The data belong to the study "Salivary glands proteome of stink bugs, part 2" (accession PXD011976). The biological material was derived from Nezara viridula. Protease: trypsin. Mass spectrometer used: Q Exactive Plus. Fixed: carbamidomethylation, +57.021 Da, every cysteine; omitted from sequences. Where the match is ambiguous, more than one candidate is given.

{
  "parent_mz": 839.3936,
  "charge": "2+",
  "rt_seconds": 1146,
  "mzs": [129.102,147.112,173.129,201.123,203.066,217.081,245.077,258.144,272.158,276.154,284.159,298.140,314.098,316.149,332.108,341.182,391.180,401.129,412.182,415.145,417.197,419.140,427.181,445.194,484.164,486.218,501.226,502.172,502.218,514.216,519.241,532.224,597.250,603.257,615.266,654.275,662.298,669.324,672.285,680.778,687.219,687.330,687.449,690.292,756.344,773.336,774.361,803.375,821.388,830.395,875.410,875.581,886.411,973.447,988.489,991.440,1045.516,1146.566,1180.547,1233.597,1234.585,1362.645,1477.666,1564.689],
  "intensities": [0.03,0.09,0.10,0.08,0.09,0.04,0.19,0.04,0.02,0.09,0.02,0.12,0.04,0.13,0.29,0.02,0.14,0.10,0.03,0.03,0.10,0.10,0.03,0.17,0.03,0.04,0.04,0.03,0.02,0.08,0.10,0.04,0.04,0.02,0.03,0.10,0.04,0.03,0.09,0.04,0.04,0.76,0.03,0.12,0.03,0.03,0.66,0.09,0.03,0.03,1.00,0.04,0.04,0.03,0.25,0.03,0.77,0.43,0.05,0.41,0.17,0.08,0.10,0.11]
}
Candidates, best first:
1. ISDESTGLTSPAQDEK	99%
PTMs: none
Molecular formula: C68H112N18O31
Bond coverage: 14 of 15
Taxon: Nezara viridula
Neutral mass: 1676.773 Da
Stretches of unproven order: P11-A12
Labelled peaks:
129.10	y(1)-H2O
147.11	y(1)
173.13	a(2)
201.12	b(2)
203.07	int SD
217.08	int ES
245.08	int DE
258.14	y(2)-H2O
272.16	int TGL
276.15	y(2)
298.14	b(3)-H2O
314.10	int SDE-H2O
316.15	b(3)
332.11	int SDE
391.18	y(3)
412.18	int PAQD
417.20	a(4)
419.14	int SDES
427.18	b(4)-H2O
445.19	b(4)
501.23	y(4)-H2O
502.22	y(4)-NH3
514.22	b(5)-H2O
519.24	y(4)
532.22	b(5)
615.27	b(6)-H2O
662.30	a(7)
669.32	y(6)-H2O
672.29	b(7)-H2O
687.33	y(6)
690.29	b(7)
756.34	y(7)-H2O
774.36	y(7)
803.38	b(8)
830.40	prec-H2O^2+
875.41	y(8)
886.41	b(9)-H2O
973.45	b(10)-H2O
988.49	y(9)
991.44	b(10)
1045.52	y(10)
1146.57	y(11)
1233.60	y(12)
1362.65	y(13)
1477.67	y(14)
1564.69	y(15)